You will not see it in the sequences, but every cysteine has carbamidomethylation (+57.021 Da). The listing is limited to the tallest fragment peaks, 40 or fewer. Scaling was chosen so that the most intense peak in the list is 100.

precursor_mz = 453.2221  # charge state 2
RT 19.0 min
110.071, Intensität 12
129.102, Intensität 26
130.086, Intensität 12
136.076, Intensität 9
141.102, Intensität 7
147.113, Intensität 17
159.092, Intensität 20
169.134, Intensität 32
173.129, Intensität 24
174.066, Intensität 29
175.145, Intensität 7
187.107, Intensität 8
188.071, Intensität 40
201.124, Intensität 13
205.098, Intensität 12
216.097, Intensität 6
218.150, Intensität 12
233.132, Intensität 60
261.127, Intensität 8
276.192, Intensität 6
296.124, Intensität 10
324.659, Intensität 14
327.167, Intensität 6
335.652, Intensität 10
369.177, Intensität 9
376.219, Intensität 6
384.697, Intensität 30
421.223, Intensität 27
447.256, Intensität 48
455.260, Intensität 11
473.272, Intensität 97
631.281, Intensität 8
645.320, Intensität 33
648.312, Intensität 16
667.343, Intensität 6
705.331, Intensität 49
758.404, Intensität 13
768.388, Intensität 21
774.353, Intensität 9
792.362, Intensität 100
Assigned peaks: 147.113 -> y1 +K | 218.150 -> y2 +A | 376.219 -> y4 +GT | 473.272 -> y5 +P | 645.320 -> y7 +GD | 758.404 -> y8 +L | 261.127 -> b2 +M[+15.9949]L | 129.102 -> y1-H2O | 130.086 -> y1-NH3 | 201.124 -> y2-NH3 | 455.260 -> y5-H2O | 369.177 -> b4-CH4SO | 233.132 -> a2 | 421.223 -> prec-CH4SO²⁺ | 327.167 -> int PGTA
Likeliest peptide: M[+15.9949]LGDPGTAK
Confidence: 0.99
Modified residues: oxidation on M1; Mass error: -3.1 ppm; Cleavages seen: 6 of 8; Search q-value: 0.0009; Observed mass: 904.430 Da; Termini: one end was not made by the enzyme; Order not shown by the fragments: G3-D4, G6-T7

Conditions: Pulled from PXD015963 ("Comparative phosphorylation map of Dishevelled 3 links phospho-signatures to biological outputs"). The analysed material came from Homo sapiens. Recorded for this sample: strain: HEK293T; material: cells, anti-FLAG immunoprecipitate (DVL3 gel band); genotype: FLAG-DVL3 overexpression; treatment: Aurora A co-expression; extract: unenriched digest. The peptides come from proteins digested with trypsin. Fragmentation by HCD; spectra measured on LTQ Orbitrap Elite.